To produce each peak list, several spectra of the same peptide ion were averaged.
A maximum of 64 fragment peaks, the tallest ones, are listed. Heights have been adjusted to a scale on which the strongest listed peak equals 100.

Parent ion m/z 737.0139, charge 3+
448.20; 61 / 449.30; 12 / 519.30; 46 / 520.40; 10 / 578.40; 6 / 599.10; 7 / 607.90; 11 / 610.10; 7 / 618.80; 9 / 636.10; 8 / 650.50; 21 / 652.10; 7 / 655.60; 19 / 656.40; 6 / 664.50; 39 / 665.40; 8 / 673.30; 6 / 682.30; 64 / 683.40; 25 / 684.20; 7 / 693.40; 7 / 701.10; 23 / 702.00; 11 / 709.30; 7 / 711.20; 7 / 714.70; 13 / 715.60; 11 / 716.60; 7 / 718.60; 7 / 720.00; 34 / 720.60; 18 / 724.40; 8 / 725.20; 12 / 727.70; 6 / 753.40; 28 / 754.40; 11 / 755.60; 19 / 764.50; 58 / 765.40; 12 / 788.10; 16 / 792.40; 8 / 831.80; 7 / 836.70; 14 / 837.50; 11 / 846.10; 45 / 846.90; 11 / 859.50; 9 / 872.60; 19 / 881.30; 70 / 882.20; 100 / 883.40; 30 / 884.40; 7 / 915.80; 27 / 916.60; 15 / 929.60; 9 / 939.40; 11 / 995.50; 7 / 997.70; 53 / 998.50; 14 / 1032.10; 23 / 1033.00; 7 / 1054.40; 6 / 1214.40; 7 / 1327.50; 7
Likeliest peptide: NTYADKVFDC(cam)IEAYAPGFK (confidence 99%)
Mods: carbamidomethylation on C10
Explained intensity: 65%
Residues the ladder does not order: N1-T2, A4-K6, P16-F18
Matched peaks: y(4) at 448.20; y(4) M+1 at 449.30; y(5) at 519.30; y(5) M+1 at 520.40; y(10)++ at 578.40; b(10)++ at 607.90; y(11)++ at 636.10; b(11)++ at 664.50; y(6) at 682.30; y(6) M+1 at 683.40; b(6) at 693.40; y(12)++ at 709.30; b(12)-H2O++ at 720.00; y(7) at 753.40; y(7) M+1 at 754.40; b(13)++ at 764.50; b(7) at 792.40; b(14)++ at 846.10; b(15)++ at 881.30; y(8) at 882.20; y(16)++ at 915.80; b(8) at 939.40; y(9) at 995.50; y(17)++ at 997.70; b(18)++ at 1032.10; b(9) at 1054.40; b(10) at 1214.40; b(11) at 1327.50

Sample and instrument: Organism of origin: Rattus norvegicus. The fragments were produced by CID. The fragment scans are low resolution (about ±0.5 m/z).